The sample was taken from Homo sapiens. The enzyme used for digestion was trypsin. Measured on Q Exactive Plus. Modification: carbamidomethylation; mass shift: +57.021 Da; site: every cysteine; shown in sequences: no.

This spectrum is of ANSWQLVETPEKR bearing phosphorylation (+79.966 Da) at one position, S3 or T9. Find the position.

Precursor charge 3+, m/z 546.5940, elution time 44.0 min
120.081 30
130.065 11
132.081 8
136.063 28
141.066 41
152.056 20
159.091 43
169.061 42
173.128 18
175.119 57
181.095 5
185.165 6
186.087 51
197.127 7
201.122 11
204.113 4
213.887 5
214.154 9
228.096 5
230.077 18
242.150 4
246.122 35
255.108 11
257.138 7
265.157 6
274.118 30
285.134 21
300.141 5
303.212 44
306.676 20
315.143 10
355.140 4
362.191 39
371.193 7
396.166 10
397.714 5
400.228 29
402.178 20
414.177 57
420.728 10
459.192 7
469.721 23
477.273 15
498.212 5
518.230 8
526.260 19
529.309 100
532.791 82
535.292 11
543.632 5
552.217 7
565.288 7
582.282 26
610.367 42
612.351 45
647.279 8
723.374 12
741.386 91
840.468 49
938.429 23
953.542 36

The peptide is ANSWQLVET[+79.9663]PEKR; the site is T9. Looking at y7²⁺ at 469.721, y8²⁺ at 526.260 and y7 at 938.429, the match is with T9, not with S3.

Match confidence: almost certain
Identified fragments:
159.091 immonium W
169.061 b2-NH3
175.119 y1
186.087 b2
214.154 internal QL-CO
242.150 internal QL
246.122 internal SW-CO
255.108 b3-H2O
265.157 y4²⁺
274.118 internal SW
303.212 y2
306.676 y5-H3PO4²⁺
315.143 internal WQ
371.193 y6-H3PO4²⁺
402.178 internal SWQ
420.728 y7-H3PO4²⁺
459.192 b4
469.721 y7²⁺
477.273 y8-H3PO4²⁺
526.260 y8²⁺
529.309 y4
612.351 y5-H3PO4
741.386 y6-H3PO4
840.468 y7-H3PO4
938.429 y7
953.542 y8-H3PO4